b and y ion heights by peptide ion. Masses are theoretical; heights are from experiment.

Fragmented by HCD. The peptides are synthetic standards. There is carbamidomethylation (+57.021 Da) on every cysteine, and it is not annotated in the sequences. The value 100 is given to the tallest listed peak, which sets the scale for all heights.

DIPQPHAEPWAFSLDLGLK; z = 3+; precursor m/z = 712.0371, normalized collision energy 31
147.113 18 y(1)
229.118 35 b(2)
260.197 7 y(2)
317.218 21 y(3)
430.302 49 y(4)
545.329 22 y(5)
623.845 29 y(11)^2+
658.413 32 y(6)
745.445 97 y(7)
792.414 23 y(14)^2+
840.941 98 y(15)^2+
888.421 11 b(8)
892.514 100 y(8)
953.497 54 y(17)^2+
963.551 62 y(9)
1149.630 13 y(10)
1242.590 4 b(11)
1246.683 57 y(11)
1375.726 15 y(12)
1446.763 16 y(13)

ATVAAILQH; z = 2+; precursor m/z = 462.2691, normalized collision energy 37
156.077 100 y(1)
173.092 32 b(2)
255.655 1 y(4)^2+
272.160 9 b(3)
284.135 23 y(2)
291.174 1 y(5)^2+
343.198 7 b(4)
397.219 33 y(3)
414.235 1 b(5)
510.303 12 y(4)
527.319 1 b(6)
581.341 17 y(5)
652.378 19 y(6)
751.446 3 y(7)

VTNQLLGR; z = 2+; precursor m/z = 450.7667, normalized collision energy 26
201.123 29 b(2)
232.140 24 y(2)
293.687 2 y(5)^2+
315.166 2 b(3)
345.224 35 y(3)
350.709 9 y(6)^2+
401.233 12 y(7)^2+
443.225 5 b(4)
458.309 40 y(4)
556.309 3 b(5)
586.367 30 y(5)
669.393 1 b(6)
700.410 100 y(6)
801.458 43 y(7)

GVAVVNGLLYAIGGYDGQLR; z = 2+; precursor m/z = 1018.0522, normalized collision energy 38
157.097 10 b(2)
175.119 36 y(1)
228.134 50 b(3)
327.203 39 b(4)
473.283 100 y(4)
865.416 42 y(8)
1049.537 33 y(10)
1212.601 38 y(11)
1325.685 31 y(12)
1438.769 10 y(13)
1495.790 20 y(14)
1609.833 17 y(15)
1708.902 9 y(16)

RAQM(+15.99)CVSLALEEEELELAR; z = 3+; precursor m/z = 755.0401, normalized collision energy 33
175.119 44 y(1)
246.156 44 y(2)
252.123 4 b(4)^2+
301.187 2 y(5)^2+
332.139 3 b(5)^2+
356.204 4 b(3)
359.240 45 y(3)
381.673 14 b(6)^2+
425.189 41 b(7)^2+
481.731 20 b(8)^2+
488.283 69 y(4)
503.239 21 b(4)
517.250 41 b(9)^2+
573.792 12 b(10)^2+
601.367 62 y(5)
638.313 5 b(11)^2+
663.270 17 b(5)
730.409 65 y(6)
762.339 24 b(6)
849.371 56 b(7)
859.452 79 y(7)
962.455 47 b(8)
988.495 96 y(8)
1033.492 100 b(9)
1117.537 94 y(9)
1146.576 24 b(10)
1230.621 42 y(10)
1275.618 11 b(11)
1301.658 21 y(11)
1501.774 4 y(13)

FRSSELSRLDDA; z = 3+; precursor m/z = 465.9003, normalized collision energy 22
205.082 10 y(2)
304.145 10 b(5)^2+
304.177 1 b(2)
320.109 2 y(3)
338.667 1 y(6)^2+
360.687 9 b(6)^2+
395.209 8 y(7)^2+
404.203 1 b(7)^2+
478.241 5 b(4)
482.254 10 b(8)^2+
538.796 10 b(9)^2+
589.294 5 y(5)
596.309 35 b(10)^2+
607.283 39 b(5)
653.823 100 b(11)^2+
676.326 34 y(6)
720.367 4 b(6)
789.410 7 y(7)

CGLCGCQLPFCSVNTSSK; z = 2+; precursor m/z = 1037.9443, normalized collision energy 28
147.113 1 y(1)
218.059 6 b(2)
234.145 4 y(2)
321.177 8 y(3)
331.143 14 b(3)
422.225 5 y(4)
491.174 9 b(4)
536.267 15 y(5)
548.196 4 b(5)
635.336 5 y(6)
708.226 5 b(6)
722.368 9 y(7)
836.285 12 b(7)
872.876 6 y(15)^2+
882.399 9 y(8)
929.418 2 y(16)^2+
949.369 30 b(8)
1029.467 14 y(9)
1046.422 1 b(9)
1126.520 100 y(10)
1193.490 2 b(10)
1239.604 14 y(11)
1353.521 2 b(11)
1367.662 5 y(12)
1584.714 6 y(14)

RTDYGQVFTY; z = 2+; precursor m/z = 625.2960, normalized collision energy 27
182.081 33 y(1)
283.129 61 y(2)
361.167 9 b(6)^2+
373.183 4 b(3)
410.701 15 b(7)^2+
430.197 8 y(3)
484.235 3 b(8)^2+
534.759 24 b(9)^2+
536.246 4 b(4)
593.268 8 b(5)
721.326 55 b(6)
820.395 100 b(7)
967.463 84 b(8)
1068.511 24 b(9)

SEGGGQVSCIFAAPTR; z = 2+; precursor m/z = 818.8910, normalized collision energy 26
175.119 3 y(1)
217.082 6 b(2)
274.103 3 b(3)
276.167 1 y(2)
331.125 3 b(4)
373.219 68 y(3)
388.146 2 b(5)
444.257 36 y(4)
515.294 24 y(5)
516.205 12 b(6)
561.292 1 y(10)^2+
615.273 17 b(7)
625.322 1 y(11)^2+
653.832 1 y(12)^2+
662.362 39 y(6)
682.343 1 y(13)^2+
702.305 4 b(8)
710.854 13 y(14)^2+
775.375 1 y(15)^2+
775.446 14 y(7)
862.336 3 b(9)
935.477 22 y(8)
975.420 5 b(10)
1022.509 100 y(9)
1121.577 44 y(10)
1122.488 2 b(11)
1193.526 5 b(12)
1249.636 7 y(11)
1264.563 9 b(13)
1306.657 6 y(12)
1361.615 1 b(14)
1363.679 3 y(13)
1420.700 8 y(14)
1462.663 1 b(15)

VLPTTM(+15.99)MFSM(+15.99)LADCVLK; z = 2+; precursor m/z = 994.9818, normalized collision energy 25
147.113 2 y(1)
213.160 2 b(2)
260.197 2 y(2)
359.265 1 y(3)
519.296 3 y(4)
634.323 2 y(5)
705.360 2 y(6)
789.855 2 y(13)^2+
790.384 1 b(7)
818.444 2 y(7)
840.379 1 y(14)^2+
888.906 100 y(15)^2+
945.448 4 y(16)^2+
965.479 2 y(8)
1052.511 5 y(9)
1199.580 4 y(10)
1330.620 4 y(11)
1477.656 2 y(12)
1578.703 2 y(13)
1630.698 1 b(14)
1679.751 1 y(14)
1776.804 3 y(15)

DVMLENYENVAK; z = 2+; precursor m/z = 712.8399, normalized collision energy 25
147.113 6 y(1)
215.103 59 b(2)
218.150 17 y(2)
317.218 4 y(3)
346.143 64 b(3)
419.209 2 y(7)^2+
431.261 10 y(4)
459.227 16 b(4)
540.272 3 y(9)^2+
560.304 14 y(5)
588.270 8 b(5)
605.792 33 y(10)^2+
723.367 18 y(6)
837.410 57 y(7)
865.376 2 b(7)
966.453 100 y(8)
1079.537 72 y(9)
1207.530 2 b(10)
1210.577 36 y(10)

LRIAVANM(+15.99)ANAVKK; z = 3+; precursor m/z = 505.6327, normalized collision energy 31
147.113 58 y(1)
227.660 4 b(4)^2+
270.192 7 b(2)
275.208 40 y(2)
277.195 3 b(5)^2+
280.182 3 y(5)^2+
312.713 6 b(6)^2+
315.700 9 y(6)^2+
369.735 27 b(7)^2+
374.276 14 y(3)
383.277 5 b(3)
389.218 30 y(7)^2+
443.252 58 b(8)^2+
445.313 26 y(4)
446.239 25 y(8)^2+
454.314 53 b(4)
481.758 16 y(9)^2+
531.292 6 y(10)^2+
535.792 5 b(10)^2+
553.382 100 b(5)
559.356 58 y(5)
571.311 16 b(11)^2+
620.845 11 b(12)^2+
623.353 3 y(12)^2+
624.419 81 b(6)
630.393 75 y(6)
738.462 73 b(7)
777.429 18 y(7)
885.497 5 b(8)
891.472 10 y(8)
962.509 4 y(9)
1141.615 3 b(11)
1240.683 3 b(12)

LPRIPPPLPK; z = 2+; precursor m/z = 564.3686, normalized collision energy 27
147.113 7 y(1)
244.166 99 y(2)
289.195 5 b(5)^2+
337.721 12 b(6)^2+
367.245 1 b(3)
386.247 11 b(7)^2+
442.789 7 b(8)^2+
454.302 1 y(4)
459.300 2 y(8)^2+
480.329 5 b(4)
491.316 4 b(9)^2+
507.827 2 y(9)^2+
551.355 3 y(5)
577.382 2 b(5)
648.408 4 y(6)
761.492 2 y(7)
771.488 2 b(7)
884.572 100 b(8)